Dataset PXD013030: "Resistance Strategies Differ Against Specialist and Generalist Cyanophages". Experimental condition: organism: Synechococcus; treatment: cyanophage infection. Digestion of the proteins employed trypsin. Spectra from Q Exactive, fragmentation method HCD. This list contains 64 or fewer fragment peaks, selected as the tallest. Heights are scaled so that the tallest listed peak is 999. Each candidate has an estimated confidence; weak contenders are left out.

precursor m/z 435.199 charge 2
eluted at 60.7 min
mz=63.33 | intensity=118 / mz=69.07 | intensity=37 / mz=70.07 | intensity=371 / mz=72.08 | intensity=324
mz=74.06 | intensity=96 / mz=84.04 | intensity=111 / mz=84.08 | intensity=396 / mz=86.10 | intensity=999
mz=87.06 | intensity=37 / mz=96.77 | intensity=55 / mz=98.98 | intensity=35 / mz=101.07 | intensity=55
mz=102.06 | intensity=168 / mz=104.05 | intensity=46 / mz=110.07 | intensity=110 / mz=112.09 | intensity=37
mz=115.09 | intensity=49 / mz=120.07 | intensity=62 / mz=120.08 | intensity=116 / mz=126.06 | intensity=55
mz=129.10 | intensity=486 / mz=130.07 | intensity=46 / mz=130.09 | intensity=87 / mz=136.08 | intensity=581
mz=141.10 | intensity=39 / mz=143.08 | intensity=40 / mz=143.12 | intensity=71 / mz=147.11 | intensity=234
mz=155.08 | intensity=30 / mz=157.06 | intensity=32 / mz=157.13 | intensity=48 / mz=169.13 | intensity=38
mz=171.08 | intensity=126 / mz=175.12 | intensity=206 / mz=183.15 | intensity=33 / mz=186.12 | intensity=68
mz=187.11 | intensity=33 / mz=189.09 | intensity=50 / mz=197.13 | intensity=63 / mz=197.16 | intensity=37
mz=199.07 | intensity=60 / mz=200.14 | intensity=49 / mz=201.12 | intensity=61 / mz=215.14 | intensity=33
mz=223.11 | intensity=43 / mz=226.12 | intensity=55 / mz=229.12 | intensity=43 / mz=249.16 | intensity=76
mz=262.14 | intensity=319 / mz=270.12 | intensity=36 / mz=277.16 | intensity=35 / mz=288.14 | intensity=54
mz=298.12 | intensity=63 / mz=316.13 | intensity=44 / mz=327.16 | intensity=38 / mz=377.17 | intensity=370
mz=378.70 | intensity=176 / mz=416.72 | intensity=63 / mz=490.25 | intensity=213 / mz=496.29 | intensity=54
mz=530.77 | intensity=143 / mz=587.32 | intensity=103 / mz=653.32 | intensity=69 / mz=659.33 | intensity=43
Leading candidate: ESYIDDK - 99%
Mods: none; Formula: C37H56N8O16; Calculated mass: 868.3814 Da; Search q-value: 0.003; Cleavage: one end was not made by the enzyme; Residues whose order the peaks leave open: E1-S2
Assignments:
86.10: L/I immonium
136.08: Y immonium
129.10: y1-H2O
84.08: K-NH3 immonium
377.17: y3
262.14: y2
147.11: y1
490.25: y4
102.06: a1
84.04: E-H2O immonium
130.09: y1-NH3
653.32: y5
201.12: internal ID-CO
199.07: b2-H2O
189.09: a2
229.12: internal ID
327.16: y5^2